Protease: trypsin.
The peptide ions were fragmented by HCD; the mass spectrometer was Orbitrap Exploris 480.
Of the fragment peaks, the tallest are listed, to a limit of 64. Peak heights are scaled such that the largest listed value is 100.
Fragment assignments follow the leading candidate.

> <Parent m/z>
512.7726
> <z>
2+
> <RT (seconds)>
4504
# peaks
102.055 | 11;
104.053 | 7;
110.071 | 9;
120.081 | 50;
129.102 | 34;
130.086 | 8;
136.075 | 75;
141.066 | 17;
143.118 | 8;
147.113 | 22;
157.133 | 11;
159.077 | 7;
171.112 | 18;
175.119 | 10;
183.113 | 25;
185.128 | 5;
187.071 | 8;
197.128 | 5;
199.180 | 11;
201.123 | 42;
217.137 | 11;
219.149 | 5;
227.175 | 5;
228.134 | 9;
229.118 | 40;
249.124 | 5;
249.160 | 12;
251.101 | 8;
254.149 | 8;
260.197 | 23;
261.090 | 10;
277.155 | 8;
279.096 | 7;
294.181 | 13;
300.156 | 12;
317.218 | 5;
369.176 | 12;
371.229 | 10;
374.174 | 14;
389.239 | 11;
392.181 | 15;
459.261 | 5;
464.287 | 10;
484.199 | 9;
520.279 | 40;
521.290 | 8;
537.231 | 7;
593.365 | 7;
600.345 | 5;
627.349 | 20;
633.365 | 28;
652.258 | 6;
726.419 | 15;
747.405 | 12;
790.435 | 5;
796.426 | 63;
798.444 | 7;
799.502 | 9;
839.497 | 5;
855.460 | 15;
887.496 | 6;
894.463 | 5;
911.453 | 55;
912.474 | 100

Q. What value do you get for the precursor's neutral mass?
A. A neutral mass of 1023.531 Da follows from (m/z − 1.00728) × 2.

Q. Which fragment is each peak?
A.
mz,ion
102.055,E immonium
104.053,M immonium
129.102,y1-H2O
130.086,y1-NH3
136.075,Y immonium
147.113,y1
201.123,a2
229.118,b2
249.160,int(YI-CO)
251.101,int(DY-CO)
260.197,y2
261.090,int(ME)
277.155,int(YI)
279.096,int(DY)
371.229,y3-H2O
374.174,b3-H2O
389.239,y3
392.181,b3
520.279,y4
633.365,y5
796.426,y6
911.453,y7

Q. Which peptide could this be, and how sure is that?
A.
* LDYIMELK | secure, 99%
Probable second peptide in the scan: IGEVYGIFK, 2+, precursor 513.29. Ions: b2 171.112, y2 294.181, b3 300.156, y4 464.287, y5 627.349, y6 726.419, y7 855.460